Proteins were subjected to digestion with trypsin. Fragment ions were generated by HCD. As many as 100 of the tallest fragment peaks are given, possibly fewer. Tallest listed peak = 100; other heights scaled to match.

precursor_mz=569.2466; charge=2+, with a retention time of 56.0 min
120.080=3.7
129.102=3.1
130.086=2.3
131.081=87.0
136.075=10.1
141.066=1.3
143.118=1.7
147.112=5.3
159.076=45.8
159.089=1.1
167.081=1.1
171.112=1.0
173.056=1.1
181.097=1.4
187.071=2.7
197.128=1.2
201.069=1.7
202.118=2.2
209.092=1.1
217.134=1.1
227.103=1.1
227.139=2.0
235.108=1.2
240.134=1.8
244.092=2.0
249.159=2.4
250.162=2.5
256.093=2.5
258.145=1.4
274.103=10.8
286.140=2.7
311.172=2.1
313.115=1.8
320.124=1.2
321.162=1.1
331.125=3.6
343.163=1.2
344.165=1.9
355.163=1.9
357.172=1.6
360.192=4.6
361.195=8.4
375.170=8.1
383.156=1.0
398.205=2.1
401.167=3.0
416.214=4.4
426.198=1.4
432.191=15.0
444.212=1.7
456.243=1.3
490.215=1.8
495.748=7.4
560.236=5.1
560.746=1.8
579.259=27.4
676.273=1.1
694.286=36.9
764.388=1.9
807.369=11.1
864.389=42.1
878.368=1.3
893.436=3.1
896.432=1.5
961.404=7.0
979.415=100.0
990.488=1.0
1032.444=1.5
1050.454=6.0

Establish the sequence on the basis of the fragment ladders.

Precursor neutral mass is 1136.479 Da (m/z 569.2466, charge state 2+).

In the y series, reading runs from the C-terminus and begins at water plus a proton (19.018):
y1 147.112: +128.094 = K
y2 375.170: +228.058 = C(+125.05)
y3 432.191: +57.021 = G
y4 579.259: +147.068 = F
y5 694.286: +115.027 = D
y6 807.369: +113.083 = L/I
y7 864.389: +57.020 = G
y8 979.415: +115.026 = D
y9 1050.454: +71.039 = A
Whole peptide (MH+) minus the last y ion: 87.03 = S

The b ladder begins at 1.007 (a proton) and is read from the N-terminus:
b2 159.076: +158.069 = a gap (could be A + S, or G + T, in either order)
b3 274.103: +115.027 = D
b4 331.125: +57.022 = G
b5 444.212: +113.087 = L/I

The peptide that matches is SADGLDFGC(+125.05)K, with a calculated mass of 1136.481 Da. The masses do not tell L from I, so that choice is not read from the ladders.

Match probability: 0.99
Annotation: immonium F at 120.080 | y1-H2O at 129.102 | y1-NH3 at 130.086 | a2 at 131.081 | b2-H2O at 141.066 | int GL-CO at 143.118 | y1 at 147.112 | b2 at 159.076 | int GL at 171.112 | int DG at 173.056 | int AD at 187.071 | int ADG at 244.092 | b3-H2O at 256.093 | b3 at 274.103 | int DGL at 286.140 | b4-H2O at 313.115 | int DFG at 320.124 | b4 at 331.125 | y2 at 375.170 | int DGLD at 401.167 | a5 at 416.214 | b5-H2O at 426.198 | y3 at 432.191 | b5 at 444.212 | y8²⁺ at 490.215 | p-H2O²⁺ at 560.236 | y4 at 579.259 | y5-H2O at 676.273 | y5 at 694.286 | y6 at 807.369 | y7 at 864.389 | y8-H2O at 961.404 | y8 at 979.415 | y9-H2O at 1032.444 | y9 at 1050.454